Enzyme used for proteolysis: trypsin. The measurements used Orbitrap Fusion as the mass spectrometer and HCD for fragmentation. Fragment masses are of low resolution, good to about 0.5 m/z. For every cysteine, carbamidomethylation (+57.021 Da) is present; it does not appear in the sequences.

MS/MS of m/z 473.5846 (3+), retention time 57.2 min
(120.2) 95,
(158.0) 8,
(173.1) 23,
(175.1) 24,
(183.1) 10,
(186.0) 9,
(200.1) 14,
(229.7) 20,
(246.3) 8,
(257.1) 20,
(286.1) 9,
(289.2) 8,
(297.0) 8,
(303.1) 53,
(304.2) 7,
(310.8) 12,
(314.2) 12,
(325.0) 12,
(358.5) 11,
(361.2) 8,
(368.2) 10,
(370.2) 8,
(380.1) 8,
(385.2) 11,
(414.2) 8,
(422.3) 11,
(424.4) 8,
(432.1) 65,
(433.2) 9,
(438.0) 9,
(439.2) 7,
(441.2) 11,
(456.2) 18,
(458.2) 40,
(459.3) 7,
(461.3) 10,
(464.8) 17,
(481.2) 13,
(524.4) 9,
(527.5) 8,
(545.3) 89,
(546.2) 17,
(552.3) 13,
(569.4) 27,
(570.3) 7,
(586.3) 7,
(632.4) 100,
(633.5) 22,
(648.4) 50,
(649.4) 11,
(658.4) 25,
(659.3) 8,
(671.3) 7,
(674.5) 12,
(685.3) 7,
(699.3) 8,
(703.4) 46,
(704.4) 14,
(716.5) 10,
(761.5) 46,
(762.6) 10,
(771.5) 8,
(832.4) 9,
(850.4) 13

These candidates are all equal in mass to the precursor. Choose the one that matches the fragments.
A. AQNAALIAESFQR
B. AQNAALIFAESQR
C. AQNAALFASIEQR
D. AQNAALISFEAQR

C - AQNAALFASIEQR.

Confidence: 99%
What each peak is: y(1) (175.1) | y(2) (303.1) | y(3) (432.1) | y(4) (545.3) | y(5) (632.4) | y(6) (703.4) | y(7) (850.4) | y(12)^2 (674.5) | b(2) (200.1) | b(3) (314.2) | b(5) (456.2) | b(6) (569.4) | b(7) (716.5) | b(9)^2 (438.0) | y(1)-NH3 (158.0) | y(3)-H2O (414.2) | y(6)-H2O (685.3) | y(7)-H2O (832.4) | b(2)-NH3 (183.1) | b(3)-NH3 (297.0) | b(7)-NH3 (699.3) | a(3) or y(2)-NH3 (286.1) | b(4) or b(8)-H2O^2 (385.2) | Imm-F (120.2) | y(3) isotope (433.2) | y(4) isotope (546.2) | b(6) isotope (570.3) | y(5) isotope (633.5) | y(6) isotope (704.4)